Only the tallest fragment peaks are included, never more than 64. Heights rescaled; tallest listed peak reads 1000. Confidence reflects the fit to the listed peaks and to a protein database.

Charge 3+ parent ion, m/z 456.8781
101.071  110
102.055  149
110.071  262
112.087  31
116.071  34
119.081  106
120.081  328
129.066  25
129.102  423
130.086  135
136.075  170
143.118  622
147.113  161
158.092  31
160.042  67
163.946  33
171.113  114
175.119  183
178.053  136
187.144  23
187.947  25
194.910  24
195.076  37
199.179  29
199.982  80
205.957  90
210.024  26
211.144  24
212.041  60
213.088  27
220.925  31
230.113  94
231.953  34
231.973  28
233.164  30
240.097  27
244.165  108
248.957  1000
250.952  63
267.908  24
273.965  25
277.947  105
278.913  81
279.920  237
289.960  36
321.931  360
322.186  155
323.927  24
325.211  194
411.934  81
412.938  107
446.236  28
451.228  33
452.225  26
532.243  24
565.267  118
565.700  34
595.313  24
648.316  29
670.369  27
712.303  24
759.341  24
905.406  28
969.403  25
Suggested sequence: GITQEQM(ox)NEFR
Probability correct: 99%
Modified residues: oxidation on M7
Formula: C56H89N17O21S
Matched intensity: 30%
Backbone bonds with an ion: 7 of 10
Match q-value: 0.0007
Precursor neutral mass: 1367.612 Da
Order not fixed by the main ion series: G1-I2, T3-Q4, E5-Q6
Fragment ions: 175.12 = y1 | 322.19 = y2 | 451.23 = y3 | 565.27 = y4 | 712.30 = y5 | 969.40 = y7 | 171.11 = b2 | 158.09 = y1-NH3 | 905.41 = y7-CH4SO | 143.12 = a2 | 244.17 = a3 | 101.07 = Imm-Q | 102.06 = Imm-E | 112.09 = Imm-R-NH3 | 120.08 = Imm-F

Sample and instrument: Species listed for the study: Homo sapiens and Mus musculus. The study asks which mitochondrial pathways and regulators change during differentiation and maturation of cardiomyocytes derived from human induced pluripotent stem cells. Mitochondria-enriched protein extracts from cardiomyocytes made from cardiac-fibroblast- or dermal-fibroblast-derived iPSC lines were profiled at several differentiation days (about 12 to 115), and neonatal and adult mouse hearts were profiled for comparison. Sample conditions: material: iPSC-derived cardiomyocytes; time: day 105 of differentiation; extract: mitochondria-enriched protein extract. The protease here was trypsin. The instrument was Q Exactive.